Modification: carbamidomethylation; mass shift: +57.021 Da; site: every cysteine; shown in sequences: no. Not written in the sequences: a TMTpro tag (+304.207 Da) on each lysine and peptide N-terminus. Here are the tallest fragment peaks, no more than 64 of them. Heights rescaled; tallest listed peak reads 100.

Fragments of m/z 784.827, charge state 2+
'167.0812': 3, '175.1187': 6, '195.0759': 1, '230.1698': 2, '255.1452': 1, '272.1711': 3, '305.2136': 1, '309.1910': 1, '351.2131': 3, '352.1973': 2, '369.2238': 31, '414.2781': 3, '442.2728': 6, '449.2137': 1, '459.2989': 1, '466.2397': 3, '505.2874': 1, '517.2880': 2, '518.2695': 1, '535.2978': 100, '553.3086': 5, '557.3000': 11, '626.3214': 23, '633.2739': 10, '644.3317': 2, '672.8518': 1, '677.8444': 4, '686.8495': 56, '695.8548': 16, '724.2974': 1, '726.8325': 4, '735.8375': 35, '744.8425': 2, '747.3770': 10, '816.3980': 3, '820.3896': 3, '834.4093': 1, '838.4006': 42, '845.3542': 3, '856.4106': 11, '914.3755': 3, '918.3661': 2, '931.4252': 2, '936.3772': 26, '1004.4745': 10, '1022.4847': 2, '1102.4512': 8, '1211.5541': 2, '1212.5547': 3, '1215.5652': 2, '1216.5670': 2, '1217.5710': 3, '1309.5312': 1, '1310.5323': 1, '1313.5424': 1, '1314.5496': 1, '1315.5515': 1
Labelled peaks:
- 175.1187: y1
- 272.1711: y2
- 369.2238: y3
- 633.2739: y5
- 845.3542: y7
- 442.2728: b1
- 557.3000: b2
- 724.2974: b3
- 936.3772: b5
- 255.1452: y2-NH3
- 351.2131: y3-H2O
- 352.1973: y3-NH3
- 535.2978: y5-H3PO4
- 747.3770: y7-H3PO4
- 914.3755: y8-H3PO4
- 626.3214: b3-H3PO4
- 838.4006: b5-H3PO4
- 918.3661: b5-H2O
- 1102.4512: b7-H3PO4
- 414.2781: a1
- 735.8375: p-H3PO4^2+
- 305.2136: whole tag
Best match: HDS(+79.97)PDPS(+79.97)PPR
Conf.: 99%
PTMs: phosphorylation on S3 and phosphorylation on S7; Formula: C54[13C]7H96N16[15N]2O26P2; Bonds covered: 7 of 9; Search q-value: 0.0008; Protein's organism: Homo sapiens; Measured neutral mass: 1567.639 Da; Order taken from the database: P4-D5, P6-S7

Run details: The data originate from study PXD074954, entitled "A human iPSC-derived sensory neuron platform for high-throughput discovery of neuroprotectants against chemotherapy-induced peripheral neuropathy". The sample was obtained from Homo sapiens. Sample details: run type: fraction series; extract: Fe-NTA phosphopeptide enrichment; fraction: 5. The proteins had been digested by trypsin. Instrument: Orbitrap Ascend, HCD.